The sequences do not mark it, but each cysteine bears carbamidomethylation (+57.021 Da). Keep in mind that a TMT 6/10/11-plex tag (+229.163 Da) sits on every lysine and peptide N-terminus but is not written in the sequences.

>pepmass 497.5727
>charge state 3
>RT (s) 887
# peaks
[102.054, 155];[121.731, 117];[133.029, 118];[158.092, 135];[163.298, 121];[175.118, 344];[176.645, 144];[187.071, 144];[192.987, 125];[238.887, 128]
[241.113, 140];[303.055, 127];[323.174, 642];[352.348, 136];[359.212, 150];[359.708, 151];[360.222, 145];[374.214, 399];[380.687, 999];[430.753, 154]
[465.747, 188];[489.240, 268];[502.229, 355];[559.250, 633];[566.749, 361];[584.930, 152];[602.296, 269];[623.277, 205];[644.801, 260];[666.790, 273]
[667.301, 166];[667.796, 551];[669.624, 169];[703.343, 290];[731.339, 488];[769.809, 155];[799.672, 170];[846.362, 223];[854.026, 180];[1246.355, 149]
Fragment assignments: 175.118 is y(1) | 374.214 is y(3) | 489.240 is y(4) | 323.174 is y(5)²⁺ | 380.687 is y(6)²⁺ | 502.229 is y(9)²⁺ | 566.749 is y(10)²⁺ | 359.212 is b(1) | 602.296 is b(4) | 731.339 is b(5) | 846.362 is b(6) | 559.250 is b(8)²⁺ | 623.277 is b(9)²⁺ | 158.092 is y(1)-NH3 | 703.343 is a(5) | 187.071 is internal EG | 102.054 is E immonium
What it could be:
1) EEGGEDRDQAR	near certain, 99%
PTMs: only the fixed ones; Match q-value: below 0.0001; Organism: Felis catus; Precursor neutral mass: 1489.696 Da; Residues the ladder does not order: none

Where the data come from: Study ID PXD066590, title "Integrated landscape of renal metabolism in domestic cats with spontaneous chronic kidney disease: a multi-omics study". Derived from Felis catus. Sample details: material: kidney cortex. Digest: trypsin. Data were collected on Orbitrap Fusion Lumos.